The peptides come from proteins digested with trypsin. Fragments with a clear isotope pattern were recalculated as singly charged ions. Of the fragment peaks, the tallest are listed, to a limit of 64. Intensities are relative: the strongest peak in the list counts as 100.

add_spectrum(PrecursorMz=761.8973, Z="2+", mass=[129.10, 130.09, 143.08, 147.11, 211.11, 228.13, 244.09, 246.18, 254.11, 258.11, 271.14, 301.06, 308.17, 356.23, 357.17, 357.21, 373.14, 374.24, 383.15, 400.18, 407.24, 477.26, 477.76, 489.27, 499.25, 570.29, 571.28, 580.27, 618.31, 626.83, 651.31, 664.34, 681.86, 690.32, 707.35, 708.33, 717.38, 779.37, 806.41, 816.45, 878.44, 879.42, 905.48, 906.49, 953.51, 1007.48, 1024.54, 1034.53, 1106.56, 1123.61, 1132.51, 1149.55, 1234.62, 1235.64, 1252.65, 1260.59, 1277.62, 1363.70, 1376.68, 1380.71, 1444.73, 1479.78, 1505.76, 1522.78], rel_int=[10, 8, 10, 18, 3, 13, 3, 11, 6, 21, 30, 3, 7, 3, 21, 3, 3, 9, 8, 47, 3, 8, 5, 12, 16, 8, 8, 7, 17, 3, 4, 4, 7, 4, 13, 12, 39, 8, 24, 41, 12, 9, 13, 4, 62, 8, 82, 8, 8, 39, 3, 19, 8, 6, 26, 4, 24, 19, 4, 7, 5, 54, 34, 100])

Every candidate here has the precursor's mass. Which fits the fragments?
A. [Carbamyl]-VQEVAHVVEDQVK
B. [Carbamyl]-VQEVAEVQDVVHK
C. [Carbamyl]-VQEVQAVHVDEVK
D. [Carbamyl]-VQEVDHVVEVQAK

Answer: A
Matched fragment ions of the b and y series: 26 for A, 14 for B, 13 for C and 11 for D.

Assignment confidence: fairly confident, 85%
Assigned peaks: 147.11: y1, 246.18: y2, 374.24: y3, 489.27: y4, 618.31: y5, 717.38: y6, 816.45: y7, 953.51: y8, 477.26: y8²⁺, 1024.54: y9, 1123.61: y10, 1252.65: y11, 626.83: y11²⁺, 1380.71: y12, 143.08: b1, 271.14: b2, 400.18: b3, 499.25: b4, 570.29: b5, 707.35: b6, 806.41: b7, 905.48: b8, 1034.53: b9, 1149.55: b10, 1277.62: b11, 1376.68: b12, 129.10: y1-H2O, 130.09: y1-NH3, 356.23: y3-H2O, 357.21: y3-NH3, 1235.64: y11-NH3, 1363.70: y12-NH3, 681.86: y12-H2O²⁺, 254.11: b2-NH3, 383.15: b3-NH3, 690.32: b6-NH3, 1260.59: b11-NH3, 1522.78: prec, 228.13: int(QV), 244.09: int(DQ), 258.11: int(QE), 308.17: int(VAH), 357.17: int(QEV), 373.14: int(EDQ), 407.24: int(VAHV)